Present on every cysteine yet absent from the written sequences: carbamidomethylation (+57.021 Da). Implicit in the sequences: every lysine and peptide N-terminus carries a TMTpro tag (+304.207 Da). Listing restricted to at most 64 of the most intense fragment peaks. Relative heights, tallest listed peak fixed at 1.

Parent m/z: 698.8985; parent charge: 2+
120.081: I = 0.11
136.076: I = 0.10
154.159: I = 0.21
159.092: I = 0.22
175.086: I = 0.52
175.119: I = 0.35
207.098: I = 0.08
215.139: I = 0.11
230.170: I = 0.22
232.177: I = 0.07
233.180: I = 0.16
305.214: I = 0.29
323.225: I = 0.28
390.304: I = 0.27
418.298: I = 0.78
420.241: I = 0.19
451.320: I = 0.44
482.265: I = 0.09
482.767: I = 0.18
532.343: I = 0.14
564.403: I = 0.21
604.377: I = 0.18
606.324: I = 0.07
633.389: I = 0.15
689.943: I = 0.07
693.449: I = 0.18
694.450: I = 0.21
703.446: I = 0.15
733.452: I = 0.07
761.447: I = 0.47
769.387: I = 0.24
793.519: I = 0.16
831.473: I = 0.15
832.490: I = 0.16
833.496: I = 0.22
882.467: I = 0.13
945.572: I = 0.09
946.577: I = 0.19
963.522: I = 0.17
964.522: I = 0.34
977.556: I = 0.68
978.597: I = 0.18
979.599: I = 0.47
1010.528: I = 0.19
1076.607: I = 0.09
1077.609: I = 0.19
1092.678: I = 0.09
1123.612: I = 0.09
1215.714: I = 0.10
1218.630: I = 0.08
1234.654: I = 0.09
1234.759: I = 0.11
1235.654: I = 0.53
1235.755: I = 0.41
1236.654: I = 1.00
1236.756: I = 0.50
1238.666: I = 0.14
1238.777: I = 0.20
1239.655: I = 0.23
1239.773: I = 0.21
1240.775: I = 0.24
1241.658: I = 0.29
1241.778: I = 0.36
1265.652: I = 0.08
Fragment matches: y1+ at 175.119 | y7+ at 977.556 | b1+ at 420.241 | b2+ at 606.324 | b3+ at 769.387 | b4+ at 882.467 | b5+ at 1010.528 | b6+ at 1123.612 | Imm-Y at 136.076 | Imm-W at 159.092 | tag ion at 305.214
Possible peptides:
#1 DWYLQLVR (confidence 99%)
Mods: only the fixed ones | Molecular formula: C60[13C]7H102N14[15N]2O16 | Calculated mass: 1395.7835 Da | Precursor mass error: -0.8 ppm | Intensity explained: 17% | From protein: Huntingtin (Htt, P42859) | Residues: 2077-2084 | Residues the ladder does not order: none

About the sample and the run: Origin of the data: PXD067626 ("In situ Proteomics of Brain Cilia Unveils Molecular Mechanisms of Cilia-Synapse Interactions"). Organism(s): Mus musculus. The sample: extract: streptavidin-enriched biotinylated proteins; fraction: fraction 10. Proteolytic enzyme: trypsin. Spectra were acquired by HCD fragmentation.